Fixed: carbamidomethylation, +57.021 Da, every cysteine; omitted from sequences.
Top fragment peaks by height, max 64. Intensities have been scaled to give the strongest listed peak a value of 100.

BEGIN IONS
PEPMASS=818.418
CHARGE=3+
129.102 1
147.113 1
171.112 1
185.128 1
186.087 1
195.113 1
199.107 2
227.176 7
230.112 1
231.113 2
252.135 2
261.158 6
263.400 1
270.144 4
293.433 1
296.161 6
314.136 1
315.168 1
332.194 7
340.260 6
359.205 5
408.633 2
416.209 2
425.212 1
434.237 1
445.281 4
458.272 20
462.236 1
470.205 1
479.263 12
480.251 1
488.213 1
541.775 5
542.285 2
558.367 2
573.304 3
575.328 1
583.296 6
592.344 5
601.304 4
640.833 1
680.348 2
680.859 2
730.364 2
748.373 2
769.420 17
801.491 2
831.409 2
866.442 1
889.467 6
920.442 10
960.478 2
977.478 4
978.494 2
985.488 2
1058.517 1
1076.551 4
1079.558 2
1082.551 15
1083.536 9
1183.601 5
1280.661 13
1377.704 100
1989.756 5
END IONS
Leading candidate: PTAMSLFTQVPPTPSEPVDVPSR - secure, 99%
Elemental formula: C109H173N27O35S
Monoisotopic mass: 2452.2308 Da
Intensity explained: 72%
Protein match: Bestrophin homolog (LOC113508386, A0A7E5X1W5)
Taxon: Trichoplusia ni
Explained peaks: 171.112: a2+ | 195.113: PP internal | 199.107: b2+ | 230.112: TQ internal | 252.135: b3-H2O+ | 261.158: LF internal | 270.144: b3+ | 296.161: PPT internal | 314.136: PSE internal | 359.205: y3+ | 458.272: y4+ | 470.205: b5-H2O+ | 488.213: b5+ | 541.775: y10++ | 573.304: y5+ | 583.296: b6-H2O+ | 601.304: b6+ | 640.833: y12++ | 680.348: y13-H2O++ | 730.364: b7-H2O+ | 748.373: b7+ | 769.420: y7+ | 831.409: b8-H2O+ | 977.478: b9+ | 985.488: y9+ | 1058.517: b10-H2O+ | 1076.551: b10+ | 1082.551: y10+ | 1083.536: y20-H2O++ | 1183.601: y11+ | 1280.661: y12+ | 1377.704: y13+

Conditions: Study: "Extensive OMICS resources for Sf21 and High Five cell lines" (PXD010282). Species listed for the study: Spodoptera frugiperda and Trichoplusia ni. Sample conditions: strain: High Five; material: cells; extract: tryptic peptides, high pH reversed-phase prefractionated; method: MaxQuant Andromeda peak list, HCD FTMS. Protease used: trypsin. The software merged each recognised isotope cluster into one peak at charge 1.